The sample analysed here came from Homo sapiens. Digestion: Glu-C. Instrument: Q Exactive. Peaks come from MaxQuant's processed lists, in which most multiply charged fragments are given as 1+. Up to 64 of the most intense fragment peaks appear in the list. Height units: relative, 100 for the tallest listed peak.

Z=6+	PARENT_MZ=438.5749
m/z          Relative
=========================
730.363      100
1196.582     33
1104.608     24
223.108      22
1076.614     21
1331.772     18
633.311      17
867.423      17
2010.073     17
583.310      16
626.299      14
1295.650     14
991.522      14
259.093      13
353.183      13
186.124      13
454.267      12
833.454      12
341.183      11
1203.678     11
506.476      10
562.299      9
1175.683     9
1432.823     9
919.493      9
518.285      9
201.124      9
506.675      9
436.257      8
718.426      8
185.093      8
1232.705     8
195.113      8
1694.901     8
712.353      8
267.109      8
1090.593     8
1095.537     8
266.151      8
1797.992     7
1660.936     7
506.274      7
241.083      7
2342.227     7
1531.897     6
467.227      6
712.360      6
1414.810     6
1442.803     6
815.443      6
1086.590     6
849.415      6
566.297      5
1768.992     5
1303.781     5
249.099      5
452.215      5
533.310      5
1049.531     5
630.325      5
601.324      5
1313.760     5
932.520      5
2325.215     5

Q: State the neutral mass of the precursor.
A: Result 2625.406 Da; calc: (m/z − 1.00728) × 6.

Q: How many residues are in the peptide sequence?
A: Its length is 23 residues.

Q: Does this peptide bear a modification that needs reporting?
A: No.

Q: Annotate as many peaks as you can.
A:
* 186.124 = int GK
* 201.124 = int VT
* 249.099 = int EH-18
* 259.093 = y_2-18
* 267.109 = int EH
* 341.183 = int PDK
* 454.267 = int PDKL
* 467.227 = int TVEH
* 518.285 = y_4
* 533.310 = int KKFE
* 583.310 = int PDKLE
* 633.311 = y_5
* 712.353 = y_6-18
* 730.363 = y_6
* 849.415 = y_7-18
* 867.423 = y_7
* 932.520 = b_8
* 1090.593 = b_10
* 1095.537 = y_9
* 1175.683 = a_11
* 1196.582 = y_10
* 1203.678 = b_11
* 1295.650 = y_11
* 1303.781 = a_12
* 1313.760 = b_12-18
* 1331.772 = b_12
* 1531.897 = b_14
* 1694.901 = y_15
* 2325.215 = y_20-17
* 2342.227 = y_20

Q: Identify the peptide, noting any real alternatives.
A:
  VGKKFEKDTGIKVTVEHPDKLEE [99%]

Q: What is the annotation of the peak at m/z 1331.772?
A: The ion observed at m/z 1331.772 is b_12. It represents the first 12 residues (VGKKFEKDTGIK), charge 1+.